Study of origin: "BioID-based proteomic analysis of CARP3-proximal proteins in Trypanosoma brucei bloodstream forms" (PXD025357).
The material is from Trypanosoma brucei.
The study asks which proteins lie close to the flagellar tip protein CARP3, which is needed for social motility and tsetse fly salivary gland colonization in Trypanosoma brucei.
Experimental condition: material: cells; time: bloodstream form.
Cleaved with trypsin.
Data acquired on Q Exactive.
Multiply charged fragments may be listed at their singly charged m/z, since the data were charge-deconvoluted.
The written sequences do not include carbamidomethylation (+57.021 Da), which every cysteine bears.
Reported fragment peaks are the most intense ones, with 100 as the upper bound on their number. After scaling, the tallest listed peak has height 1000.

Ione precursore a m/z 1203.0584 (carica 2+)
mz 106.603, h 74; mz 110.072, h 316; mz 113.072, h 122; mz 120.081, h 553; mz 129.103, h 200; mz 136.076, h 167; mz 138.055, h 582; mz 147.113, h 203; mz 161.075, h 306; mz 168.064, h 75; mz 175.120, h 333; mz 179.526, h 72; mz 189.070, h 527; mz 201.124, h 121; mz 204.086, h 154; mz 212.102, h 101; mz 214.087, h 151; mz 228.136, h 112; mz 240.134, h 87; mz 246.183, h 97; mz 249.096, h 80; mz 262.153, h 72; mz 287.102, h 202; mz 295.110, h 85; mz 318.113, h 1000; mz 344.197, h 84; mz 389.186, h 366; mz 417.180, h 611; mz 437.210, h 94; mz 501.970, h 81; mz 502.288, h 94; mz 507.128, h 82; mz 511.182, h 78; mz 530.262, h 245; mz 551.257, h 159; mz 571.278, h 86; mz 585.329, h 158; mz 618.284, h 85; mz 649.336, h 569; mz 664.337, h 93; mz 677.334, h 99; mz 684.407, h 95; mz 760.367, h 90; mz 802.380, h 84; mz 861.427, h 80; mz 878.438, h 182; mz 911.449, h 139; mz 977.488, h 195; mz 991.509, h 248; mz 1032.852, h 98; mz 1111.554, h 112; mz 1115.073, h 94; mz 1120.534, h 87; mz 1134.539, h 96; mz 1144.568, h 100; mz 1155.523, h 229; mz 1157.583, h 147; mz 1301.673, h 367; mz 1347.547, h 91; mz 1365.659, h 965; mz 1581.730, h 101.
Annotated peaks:
- immonium F, 120.081
- y1-H2O, 129.103
- immonium Y, 136.076
- y1, 147.113
- a2, 161.075
- b2, 189.070
- internal QV, 228.136
- y2, 246.183
- internal FM(+15.99), 295.110
- b3, 318.113
- a4, 389.186
- b4, 417.180
- b5, 530.262
- y5, 649.336
- b6, 677.334
- y6-CH4SO, 684.407
- b7-CH4SO, 760.367
- y7, 911.449
- y9, 1155.523
- y11-CH4SO, 1301.673
- y11, 1365.659
- y13, 1581.730
Likeliest peptide: GMEVLFM(+15.99)TDPIDEYVM(+15.99)QQVK
Reliability: secure
Calculated mass: 2404.1001 Da; Share of listed intensity explained: 58%; Cleavages seen: 12 of 19; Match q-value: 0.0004; Protein match: Heat shock protein 83 (HSP83, P12861); Residues: 490-509; Taxon: Trypanosoma brucei; Precursor neutral mass: 2404.102 Da; Residues the ladder does not order: G1-M2, T8-D9, P10-I11, D12-E13, Y14-V15, M16-Q18